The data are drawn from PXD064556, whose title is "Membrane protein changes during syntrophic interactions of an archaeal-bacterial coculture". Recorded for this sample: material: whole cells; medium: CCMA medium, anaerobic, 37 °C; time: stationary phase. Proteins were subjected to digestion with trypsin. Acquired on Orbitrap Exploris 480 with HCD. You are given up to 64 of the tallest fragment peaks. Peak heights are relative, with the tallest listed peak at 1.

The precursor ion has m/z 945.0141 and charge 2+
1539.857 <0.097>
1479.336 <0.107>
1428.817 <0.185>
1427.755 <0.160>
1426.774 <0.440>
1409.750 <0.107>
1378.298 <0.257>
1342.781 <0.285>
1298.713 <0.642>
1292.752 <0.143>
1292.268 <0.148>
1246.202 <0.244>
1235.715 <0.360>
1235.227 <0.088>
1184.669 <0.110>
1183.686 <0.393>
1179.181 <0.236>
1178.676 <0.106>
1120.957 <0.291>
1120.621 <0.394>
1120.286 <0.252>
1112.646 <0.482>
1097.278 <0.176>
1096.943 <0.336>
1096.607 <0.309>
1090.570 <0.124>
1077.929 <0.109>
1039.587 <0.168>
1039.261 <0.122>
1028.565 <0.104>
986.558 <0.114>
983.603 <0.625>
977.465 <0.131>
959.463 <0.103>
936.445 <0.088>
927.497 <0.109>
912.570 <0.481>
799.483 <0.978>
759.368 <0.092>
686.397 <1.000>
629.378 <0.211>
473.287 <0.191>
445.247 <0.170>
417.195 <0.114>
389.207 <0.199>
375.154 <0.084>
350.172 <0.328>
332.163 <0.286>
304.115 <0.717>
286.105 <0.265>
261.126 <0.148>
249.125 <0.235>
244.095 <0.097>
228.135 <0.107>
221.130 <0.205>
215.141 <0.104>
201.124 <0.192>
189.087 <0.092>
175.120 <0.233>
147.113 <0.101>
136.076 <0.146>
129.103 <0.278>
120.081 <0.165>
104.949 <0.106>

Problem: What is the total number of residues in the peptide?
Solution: 18 residues.

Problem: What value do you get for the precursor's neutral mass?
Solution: 1888.014 Da, found by subtracting 1.00728 from the m/z and multiplying the difference by 2.

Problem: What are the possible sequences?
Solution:
  TFTLQDAEAILGGVAQVR	0.99

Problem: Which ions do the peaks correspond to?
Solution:
120.081 → immonium F
175.120 → y(1)
215.141 → TL internal
221.130 → a(2)
228.135 → QV internal
244.095 → QD internal
249.125 → b(2)
332.163 → b(3)-H2O
350.172 → b(3)
445.247 → b(4)-H2O
473.287 → y(4)
629.378 → y(6)
686.397 → y(7)
759.368 → b(7)-H2O
799.483 → y(8)
912.570 → y(9)
977.465 → b(9)
983.603 → y(10)
1112.646 → y(11)
1183.686 → y(12)
1298.713 → y(13)
1409.750 → y(14)-NH3
1426.774 → y(14)
1539.857 → y(15)

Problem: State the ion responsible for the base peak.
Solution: The peak at m/z 686.397 is the ion y(7), which here means the last 7 residues (GGVAQVR), charge 1+.